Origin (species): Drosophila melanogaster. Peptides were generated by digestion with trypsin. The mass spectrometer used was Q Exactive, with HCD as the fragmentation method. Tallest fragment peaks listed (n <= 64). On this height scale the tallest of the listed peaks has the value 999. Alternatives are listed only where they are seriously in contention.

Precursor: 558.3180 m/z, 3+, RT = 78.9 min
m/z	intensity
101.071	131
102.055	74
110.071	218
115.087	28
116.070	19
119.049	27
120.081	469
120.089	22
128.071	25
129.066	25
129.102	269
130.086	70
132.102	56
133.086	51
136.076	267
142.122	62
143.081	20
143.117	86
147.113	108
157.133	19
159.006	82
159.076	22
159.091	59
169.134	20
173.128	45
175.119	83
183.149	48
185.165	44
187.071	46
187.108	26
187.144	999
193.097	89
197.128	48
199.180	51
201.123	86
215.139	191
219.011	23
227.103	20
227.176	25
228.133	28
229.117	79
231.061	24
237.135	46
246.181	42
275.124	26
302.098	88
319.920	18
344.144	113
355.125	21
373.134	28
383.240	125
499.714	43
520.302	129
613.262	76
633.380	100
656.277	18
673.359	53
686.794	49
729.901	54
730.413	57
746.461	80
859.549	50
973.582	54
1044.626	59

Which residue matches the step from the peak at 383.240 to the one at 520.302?
Here the gap is 137.062, a match for histidine (H) with its residue mass of 137.059.

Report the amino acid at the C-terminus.
Lysine, written K.

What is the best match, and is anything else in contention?
TILDDAANLLIHHVK - 99%

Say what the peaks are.
mz,ion
187.144,a2+
129.102,y1-H2O+
110.071,imm. H
215.139,b2+
520.302,y4+
383.240,y3+
344.144,internal LDD
147.113,y1+
633.380,y5+
302.098,internal DDA
201.123,internal LD-CO
746.461,y6+
229.117,internal LD
130.086,y1-NH3+
1044.626,y9+
729.901,y13++
973.582,y8+
673.359,y12++
199.180,internal IL-CO
859.549,y7+
197.128,b2-H2O+
237.135,internal HV
187.071,internal DA
246.181,y2+
115.087,internal AA-CO
228.133,internal NL
373.134,internal DDAA
275.124,internal HH
227.176,internal IL
231.061,internal DD
159.076,internal DA-CO
143.081,internal AA

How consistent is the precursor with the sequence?
Compared with the calculated m/z (558.3175), the error amounts to +0.8 ppm.

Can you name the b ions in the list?
b2.

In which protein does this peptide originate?
Paired amphipathic helix protein Sin3a (Sin3A, A0A0B4K765), residues 1270 to 1284 (shared; other genes: 5).

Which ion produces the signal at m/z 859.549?
The peak at m/z 859.549 is the ion y7+, which here means the last 7 residues (LLIHHVK), charge 1+.